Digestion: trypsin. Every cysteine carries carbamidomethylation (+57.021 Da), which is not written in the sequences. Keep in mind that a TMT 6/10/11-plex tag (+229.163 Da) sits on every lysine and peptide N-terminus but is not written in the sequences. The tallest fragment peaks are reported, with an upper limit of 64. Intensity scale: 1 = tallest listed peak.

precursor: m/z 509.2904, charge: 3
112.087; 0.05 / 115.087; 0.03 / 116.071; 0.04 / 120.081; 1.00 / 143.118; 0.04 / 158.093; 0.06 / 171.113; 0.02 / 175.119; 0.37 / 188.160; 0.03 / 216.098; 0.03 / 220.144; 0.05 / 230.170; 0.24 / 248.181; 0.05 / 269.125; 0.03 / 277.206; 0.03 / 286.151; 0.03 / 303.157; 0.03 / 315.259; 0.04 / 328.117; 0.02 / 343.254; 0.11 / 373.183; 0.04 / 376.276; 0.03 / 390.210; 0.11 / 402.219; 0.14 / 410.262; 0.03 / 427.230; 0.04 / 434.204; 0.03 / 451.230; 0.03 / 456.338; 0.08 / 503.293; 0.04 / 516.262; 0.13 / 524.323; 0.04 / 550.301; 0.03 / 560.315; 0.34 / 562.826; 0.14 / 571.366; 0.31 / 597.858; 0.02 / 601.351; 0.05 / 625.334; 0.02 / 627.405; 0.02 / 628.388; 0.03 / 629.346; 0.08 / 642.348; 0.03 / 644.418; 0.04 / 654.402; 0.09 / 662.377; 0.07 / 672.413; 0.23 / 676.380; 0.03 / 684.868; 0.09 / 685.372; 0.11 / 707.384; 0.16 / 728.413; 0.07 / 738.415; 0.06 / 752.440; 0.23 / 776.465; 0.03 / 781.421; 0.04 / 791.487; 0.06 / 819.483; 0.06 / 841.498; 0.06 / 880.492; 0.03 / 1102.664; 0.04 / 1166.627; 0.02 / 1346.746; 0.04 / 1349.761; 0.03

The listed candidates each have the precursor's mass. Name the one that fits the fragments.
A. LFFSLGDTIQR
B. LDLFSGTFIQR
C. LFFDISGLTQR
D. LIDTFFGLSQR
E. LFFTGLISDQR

D, which is LIDTFFGLSQR. How many b and y ions match? 2 for A, 3 for B, 2 for C, 10 for D and 2 for E.

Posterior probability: 0.99
Explained peaks:
imm. R-NH3: 112.087
imm. F: 120.081
int GL-CO: 143.118
y1-NH3: 158.093
int GL: 171.113
y1: 175.119
int SQ: 216.098
whole tag: 230.170
y2-NH3: 286.151
a1: 315.259
b1: 343.254
y3-NH3: 373.183
y3: 390.210
b2: 456.338
y4: 503.293
y5: 560.315
b3: 571.366
a4: 644.418
b4-H2O: 654.402
b4: 672.413
y6: 707.384
a5: 791.487
b5: 819.483